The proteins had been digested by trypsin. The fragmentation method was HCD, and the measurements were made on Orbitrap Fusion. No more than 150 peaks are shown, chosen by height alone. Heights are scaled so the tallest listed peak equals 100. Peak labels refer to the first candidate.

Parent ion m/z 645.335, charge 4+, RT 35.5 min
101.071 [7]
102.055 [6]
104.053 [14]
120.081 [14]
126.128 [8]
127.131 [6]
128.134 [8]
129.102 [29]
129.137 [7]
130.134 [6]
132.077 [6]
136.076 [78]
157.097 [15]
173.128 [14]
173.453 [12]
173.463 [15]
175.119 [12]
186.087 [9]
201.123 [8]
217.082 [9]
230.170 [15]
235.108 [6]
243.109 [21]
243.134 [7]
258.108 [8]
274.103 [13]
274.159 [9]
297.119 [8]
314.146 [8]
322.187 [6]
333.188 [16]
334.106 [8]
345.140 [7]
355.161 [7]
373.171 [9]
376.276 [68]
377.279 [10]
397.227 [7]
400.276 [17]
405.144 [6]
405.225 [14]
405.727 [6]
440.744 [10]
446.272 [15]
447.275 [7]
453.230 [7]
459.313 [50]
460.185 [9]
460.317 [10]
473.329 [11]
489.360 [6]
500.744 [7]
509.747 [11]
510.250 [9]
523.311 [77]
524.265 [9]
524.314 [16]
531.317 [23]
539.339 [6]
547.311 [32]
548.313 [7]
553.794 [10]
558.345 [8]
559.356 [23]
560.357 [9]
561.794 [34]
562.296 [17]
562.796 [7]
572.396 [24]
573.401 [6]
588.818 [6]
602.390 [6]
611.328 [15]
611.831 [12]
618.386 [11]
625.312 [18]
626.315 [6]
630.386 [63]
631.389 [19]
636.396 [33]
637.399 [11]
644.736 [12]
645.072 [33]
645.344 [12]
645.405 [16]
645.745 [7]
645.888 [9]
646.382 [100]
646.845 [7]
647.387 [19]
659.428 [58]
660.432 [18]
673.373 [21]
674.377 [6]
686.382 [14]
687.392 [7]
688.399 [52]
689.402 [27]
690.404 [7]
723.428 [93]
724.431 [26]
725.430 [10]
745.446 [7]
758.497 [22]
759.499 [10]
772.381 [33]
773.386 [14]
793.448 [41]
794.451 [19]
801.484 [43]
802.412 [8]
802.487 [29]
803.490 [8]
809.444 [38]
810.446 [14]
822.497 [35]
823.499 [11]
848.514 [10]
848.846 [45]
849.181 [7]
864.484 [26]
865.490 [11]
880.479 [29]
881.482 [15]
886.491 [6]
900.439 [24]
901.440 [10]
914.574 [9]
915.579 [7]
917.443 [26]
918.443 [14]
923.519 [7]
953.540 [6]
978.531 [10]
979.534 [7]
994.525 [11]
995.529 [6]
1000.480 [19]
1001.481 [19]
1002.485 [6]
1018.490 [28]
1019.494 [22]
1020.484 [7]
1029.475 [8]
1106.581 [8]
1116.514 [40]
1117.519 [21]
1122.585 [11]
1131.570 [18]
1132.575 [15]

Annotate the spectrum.
723.428 = y4; 136.076 = immonium Y; 523.311 = y2; 376.276 = y1; 659.428 = y4-64; 459.313 = y2-64; 809.444 = b5; 822.497 = y5; 636.396 = y3; 547.311 = b3; 880.479 = b6; 724.431 = y4 isotope; 572.396 = y3-64; 758.497 = y5-64; 660.432 = y4-64 isotope; 400.276 = b2; 524.314 = y2 isotope; 230.170 = whole tag; 881.482 = b6 isotope; 810.446 = b5 isotope; 104.053 = immonium M; 274.103 = int ASD; 994.525 = b7; 637.399 = y3 isotope; 618.386 = y3-18; 823.499 = y5 isotope; 1122.585 = b8; 460.317 = y2-64 isotope; 725.430 = y4 2nd isotope; 377.279 = y1 isotope; 759.499 = y5-64 isotope; 373.171 = int VASD; 126.128 = reporter; 128.134 = reporter; 334.106 = int SDM; 314.146 = int ANQ; 101.071 = immonium Q; 745.446 = b5-64; 548.313 = b3 isotope; 129.137 = reporter; 130.134 = reporter; 995.529 = b7 isotope; 405.144 = int ASDM; 573.401 = y3-64 isotope; 953.540 = y6; 127.131 = reporter

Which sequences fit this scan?
[TMT6plex]-GLM[Oxidation]VYANQVASDMMVSLM[Oxidation]K[TMT6plex] (98%)
Probably mixed in: [TMT6plex]-GLGTDEDTLIEILASR (3+), giving 175.119 = y1; 333.188 = y3; 446.272 = y4; 558.345 = b4; 559.356 = y5; 673.373 = b5; 688.399 = y6; 801.484 = y7; 802.412 = b6; 914.574 = y8; 917.443 = b7; 1018.490 = b8; 1131.570 = b9